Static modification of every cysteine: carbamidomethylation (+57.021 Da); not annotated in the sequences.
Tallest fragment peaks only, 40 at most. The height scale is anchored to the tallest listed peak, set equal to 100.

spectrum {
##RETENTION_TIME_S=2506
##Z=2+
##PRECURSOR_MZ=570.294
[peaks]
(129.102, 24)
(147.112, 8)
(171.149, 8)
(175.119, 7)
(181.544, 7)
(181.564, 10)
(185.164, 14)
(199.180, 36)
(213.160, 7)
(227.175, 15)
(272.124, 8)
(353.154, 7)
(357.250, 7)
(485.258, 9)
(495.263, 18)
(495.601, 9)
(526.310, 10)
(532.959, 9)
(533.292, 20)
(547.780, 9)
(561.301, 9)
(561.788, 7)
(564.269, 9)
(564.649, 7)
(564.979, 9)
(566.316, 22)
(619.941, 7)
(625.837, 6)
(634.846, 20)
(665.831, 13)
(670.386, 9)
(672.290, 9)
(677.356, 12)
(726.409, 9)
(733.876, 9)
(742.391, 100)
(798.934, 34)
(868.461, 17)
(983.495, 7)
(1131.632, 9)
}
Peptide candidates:
1. GVDDQVTHIR: 90%
Mods: none; Share of listed intensity explained: 13%; Backbone bonds with an ion: 4 of 9; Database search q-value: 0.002; Order not shown by the fragments: G1-V2, D4-V6, T7-I9
Fragment annotation:
ion	m/z
a2	129.102
y1	175.119
b3	272.124
y4	526.310
y7	868.461
y8	983.495

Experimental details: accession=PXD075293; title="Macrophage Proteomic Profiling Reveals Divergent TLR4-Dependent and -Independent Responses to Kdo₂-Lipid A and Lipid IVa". The analysed material came from Mus musculus. The protease used was trypsin. Instrument: LTQ Orbitrap Elite; fragmentation: HCD.